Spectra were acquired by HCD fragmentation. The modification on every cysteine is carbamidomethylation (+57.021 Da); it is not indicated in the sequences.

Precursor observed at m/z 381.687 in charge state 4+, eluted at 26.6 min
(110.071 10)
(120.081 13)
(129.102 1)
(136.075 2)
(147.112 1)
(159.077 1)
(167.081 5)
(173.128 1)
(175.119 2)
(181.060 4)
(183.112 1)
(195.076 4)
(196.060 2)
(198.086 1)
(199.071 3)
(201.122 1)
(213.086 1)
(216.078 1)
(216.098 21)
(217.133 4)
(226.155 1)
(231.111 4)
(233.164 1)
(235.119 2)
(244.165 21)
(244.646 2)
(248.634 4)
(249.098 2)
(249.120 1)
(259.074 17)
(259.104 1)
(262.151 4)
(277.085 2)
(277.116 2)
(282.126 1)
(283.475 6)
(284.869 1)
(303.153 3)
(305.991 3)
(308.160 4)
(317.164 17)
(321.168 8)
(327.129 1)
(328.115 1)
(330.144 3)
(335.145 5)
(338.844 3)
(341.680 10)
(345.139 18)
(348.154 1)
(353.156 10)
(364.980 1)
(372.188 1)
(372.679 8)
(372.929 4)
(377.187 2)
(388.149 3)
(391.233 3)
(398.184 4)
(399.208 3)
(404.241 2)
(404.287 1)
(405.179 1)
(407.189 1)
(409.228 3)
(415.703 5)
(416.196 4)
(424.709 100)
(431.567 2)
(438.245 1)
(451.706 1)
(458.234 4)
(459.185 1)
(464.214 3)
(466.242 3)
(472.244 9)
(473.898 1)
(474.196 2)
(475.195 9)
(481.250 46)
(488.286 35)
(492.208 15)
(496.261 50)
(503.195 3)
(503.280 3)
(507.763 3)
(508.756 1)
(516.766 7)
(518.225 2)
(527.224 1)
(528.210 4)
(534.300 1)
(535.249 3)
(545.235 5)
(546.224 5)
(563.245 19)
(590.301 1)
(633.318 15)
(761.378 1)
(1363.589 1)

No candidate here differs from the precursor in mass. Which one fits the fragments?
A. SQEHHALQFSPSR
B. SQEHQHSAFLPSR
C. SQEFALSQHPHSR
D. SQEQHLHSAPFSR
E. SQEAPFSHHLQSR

SQEFALSQHPHSR, labeled C. Matched b and y ion counts: 5 for A, 5 for B, 18 for C, 5 for D and 5 for E.

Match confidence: very strong, 99%
Fragment annotation: 424.709 is y7(2+); 496.261 is y4; 481.250 is y8(2+); 216.098 is b2; 563.245 is b5; 345.139 is b3; 317.164 is y5(2+); 492.208 is b4; 633.318 is y5; 120.081 is immonium F; 353.156 is internal-SQH; 110.071 is immonium H; 472.244 is y8-H2O(2+); 321.168 is y8(3+); 372.679 is y6-NH3(2+); 516.766 is y9(2+); 283.475 is y7(3+); 335.145 is internal-SQH-H2O; 415.703 is y7-H2O(2+); 545.235 is b5-H2O; 546.224 is b5-NH3; 248.634 is y4(2+); 262.151 is y2; 308.160 is y5-H2O(2+); 416.196 is y7-NH3(2+); 507.763 is y9-H2O(2+); 535.249 is a5; 399.208 is y3; 464.214 is a4; 199.071 is b2-NH3; 330.144 is internal-EFA-H2O; 466.242 is internal-LSQH; 277.116 is internal-EF; 235.119 is internal-HP; 175.119 is y1; 377.187 is precursor-H2O(4+); 474.196 is b4-H2O; 327.129 is b3-H2O; 328.115 is b3-NH3; 761.378 is y6; 201.122 is internal-LS; 372.188 is y6-H2O(2+); 348.154 is internal-EFA; 198.086 is b2-H2O; 183.112 is internal-LS-H2O; 590.301 is y10(2+); 173.128 is internal-LS-CO